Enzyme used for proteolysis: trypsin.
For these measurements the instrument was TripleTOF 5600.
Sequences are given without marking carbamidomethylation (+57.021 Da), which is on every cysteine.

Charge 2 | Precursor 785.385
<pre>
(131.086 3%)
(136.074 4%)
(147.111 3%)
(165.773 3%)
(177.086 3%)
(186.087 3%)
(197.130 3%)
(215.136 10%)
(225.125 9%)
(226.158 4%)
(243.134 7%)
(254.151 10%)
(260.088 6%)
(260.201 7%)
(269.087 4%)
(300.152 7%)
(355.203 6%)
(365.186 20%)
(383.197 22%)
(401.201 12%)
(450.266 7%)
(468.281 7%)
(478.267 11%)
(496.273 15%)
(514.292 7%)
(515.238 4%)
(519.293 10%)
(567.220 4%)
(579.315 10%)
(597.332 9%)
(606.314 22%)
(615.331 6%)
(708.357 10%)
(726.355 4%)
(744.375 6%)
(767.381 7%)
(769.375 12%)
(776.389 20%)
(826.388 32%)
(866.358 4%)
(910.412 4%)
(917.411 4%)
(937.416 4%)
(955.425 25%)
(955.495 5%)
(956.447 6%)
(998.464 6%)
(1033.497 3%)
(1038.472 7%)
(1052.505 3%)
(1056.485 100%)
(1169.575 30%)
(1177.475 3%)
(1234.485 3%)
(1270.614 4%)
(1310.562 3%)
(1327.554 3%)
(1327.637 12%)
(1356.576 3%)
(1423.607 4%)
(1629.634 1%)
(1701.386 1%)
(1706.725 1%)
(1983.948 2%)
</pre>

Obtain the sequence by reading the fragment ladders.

A precursor at m/z 785.385 with charge 2+ means a neutral mass of 1568.755 Da.

y series from the C-terminal end, starting value H2O + H+ (19.018):
y1 147.111: +128.093 = K
y2 260.201: +113.090 = L/I
y 606.314: +346.113 = a gap that fits C(+57.02) + W (order open)
y 769.375: +163.061 = Y
y 826.388: +57.013 = G
y 955.425: +129.037 = E
y 1056.485: +101.060 = T
y 1169.575: +113.090 = L/I
y 1270.614: +101.039 = T
y 1327.637: +57.023 = G
Remaining mass between the last y ion and MH+: 242.13 = a gap that fits E + L/I, or K + N (order open)

Series: b; read from: N-terminus; start: a proton (1.007):
b2 243.134: +242.127 = a gap that fits E + L/I, or K + N (order open)
b3 300.152: +57.018 = G
b4 401.201: +101.049 = T
b5 514.292: +113.091 = L/I
b6 615.331: +101.039 = T
b7 744.375: +129.044 = E
b 1310.562: +566.187 = a gap (residues unknown)
End of the b ladder to MH+ - H2O: 241.19 = a gap that fits K + L/I (order open)

That gives [242.127]GTLTEGY[346.113]LK; these steps do not settle the rest. L is written for L/I.

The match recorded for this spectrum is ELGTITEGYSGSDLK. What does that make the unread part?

EL accounts for the 242.127 gap (calc. 242.127).
SGSD accounts for the 346.113 gap (calc. 346.112).
Total: 1568.757 Da calculated, 1568.755 Da from the precursor.

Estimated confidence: 99%
What each peak is:
136.074	imm. Y
147.111	y(1)
215.136	a(2)
225.125	b(2)-H2O
243.134	b(2)
260.088	GSD internal
260.201	y(2)
300.152	b(3)
383.197	b(4)-H2O
401.201	b(4)
496.273	b(5)-H2O
514.292	b(5)
597.332	b(6)-H2O
606.314	y(6)
615.331	b(6)
726.355	b(7)-H2O
744.375	b(7)
769.375	y(7)
776.389	precursor-H2O++
826.388	y(8)
937.416	y(9)-H2O
955.425	y(9)
1033.497	b(10)-H2O
1038.472	y(10)-H2O
1056.485	y(10)
1169.575	y(11)
1270.614	y(12)
1310.562	b(13)
1327.637	y(13)